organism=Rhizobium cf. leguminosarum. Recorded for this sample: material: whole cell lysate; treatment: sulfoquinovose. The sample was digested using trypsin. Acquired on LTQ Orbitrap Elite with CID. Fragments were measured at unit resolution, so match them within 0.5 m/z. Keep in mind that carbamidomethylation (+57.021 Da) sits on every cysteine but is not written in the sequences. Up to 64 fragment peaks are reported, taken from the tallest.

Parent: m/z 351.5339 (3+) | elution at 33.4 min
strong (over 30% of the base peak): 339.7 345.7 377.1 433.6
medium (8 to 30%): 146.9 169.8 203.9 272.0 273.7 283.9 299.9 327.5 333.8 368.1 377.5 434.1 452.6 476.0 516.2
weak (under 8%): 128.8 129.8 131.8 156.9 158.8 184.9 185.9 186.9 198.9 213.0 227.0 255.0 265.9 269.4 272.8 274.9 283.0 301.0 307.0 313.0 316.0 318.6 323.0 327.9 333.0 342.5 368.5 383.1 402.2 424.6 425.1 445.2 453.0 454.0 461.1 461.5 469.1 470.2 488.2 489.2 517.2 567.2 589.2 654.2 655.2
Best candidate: WLVSPSVHK [0.99]
Formula: C50H77N13O12
Backbone bonds with an ion: 7 of 8
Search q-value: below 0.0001
Protein: Extracellular solute-binding protein (GR206_16245, A0A6N9ZHG2)
Position in protein: 335-343
Neutral mass: 1051.580 Da
Fragment matches: {"146.9": "y1", "272.0": "a2", "283.9": "y2 or y5^2", "299.9": "b2", "327.5": "y6^2", "345.7": "precursor-H2O^3", "368.1": "y7-H2O^2", "377.1": "y7^2", "383.1": "y3", "433.6": "y8^2", "470.2": "y4", "567.2": "y5", "654.2": "y6", "655.2": "y6 13C"}